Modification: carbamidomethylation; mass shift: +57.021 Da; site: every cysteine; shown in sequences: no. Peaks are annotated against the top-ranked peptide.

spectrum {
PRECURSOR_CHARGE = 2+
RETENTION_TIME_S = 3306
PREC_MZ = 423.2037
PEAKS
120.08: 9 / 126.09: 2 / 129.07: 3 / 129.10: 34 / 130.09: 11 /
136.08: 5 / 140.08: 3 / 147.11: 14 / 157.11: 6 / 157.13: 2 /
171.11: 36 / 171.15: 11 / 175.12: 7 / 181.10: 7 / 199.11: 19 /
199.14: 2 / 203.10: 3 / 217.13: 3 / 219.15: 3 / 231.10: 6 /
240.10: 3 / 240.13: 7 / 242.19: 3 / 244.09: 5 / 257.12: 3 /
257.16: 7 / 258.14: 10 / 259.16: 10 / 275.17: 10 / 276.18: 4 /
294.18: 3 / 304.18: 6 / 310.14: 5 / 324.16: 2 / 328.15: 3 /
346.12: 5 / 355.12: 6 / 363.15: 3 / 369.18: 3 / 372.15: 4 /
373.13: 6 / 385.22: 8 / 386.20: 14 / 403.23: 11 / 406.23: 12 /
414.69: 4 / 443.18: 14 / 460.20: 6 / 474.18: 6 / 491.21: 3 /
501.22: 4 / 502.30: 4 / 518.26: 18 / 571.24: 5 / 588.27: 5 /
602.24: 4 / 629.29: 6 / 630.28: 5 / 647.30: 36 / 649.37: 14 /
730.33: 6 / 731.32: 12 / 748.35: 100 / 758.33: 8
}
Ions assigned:
- y1, 147.11
- y2, 275.17
- y3, 403.23
- y4, 518.26
- y5, 647.30
- y5++, 324.16
- y6, 748.35
- b2, 199.11
- b3, 328.15
- b4, 443.18
- b5, 571.24
- y1-H2O, 129.10
- y1-NH3, 130.09
- y2-H2O, 257.16
- y2-NH3, 258.14
- y3-H2O, 385.22
- y3-NH3, 386.20
- y5-H2O, 629.29
- y6-H2O, 730.33
- y6-NH3, 731.32
- b2-H2O, 181.10
- b3-H2O, 310.14
- a2, 171.11
- prec-NH3++, 414.69
- internal TE-CO, 203.10
- internal TE, 231.10
- internal DQ, 244.09
- internal QQ, 257.12
- internal TED, 346.12
- internal EDQ-H2O, 355.12
- internal DQQ, 372.15
- internal EDQ, 373.13
- internal TEDQ, 474.18
Candidates, best first:
1. PTEDQQK	99%
PTMs: none; Formula: C34H56N10O15; Theoretical neutral mass: 844.3927 Da; Explained intensity: 73%; Bonds covered: 6 of 6; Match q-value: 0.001; Protein match: Inter-alpha-trypsin inhibitor heavy chain 3b, tandem duplicate 1 (LOC127372346, A0A8P4KPX1); Organism: Dicentrarchus labrax; Neutral mass: 844.393 Da; Specificity: one end was not made by the enzyme; Residues whose order the peaks leave open: none

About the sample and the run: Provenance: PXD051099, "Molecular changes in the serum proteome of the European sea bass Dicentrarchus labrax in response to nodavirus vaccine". Source species: Dicentrarchus labrax. Sample details: material: blood serum. The protease here was trypsin. The data come from Orbitrap Exploris 480.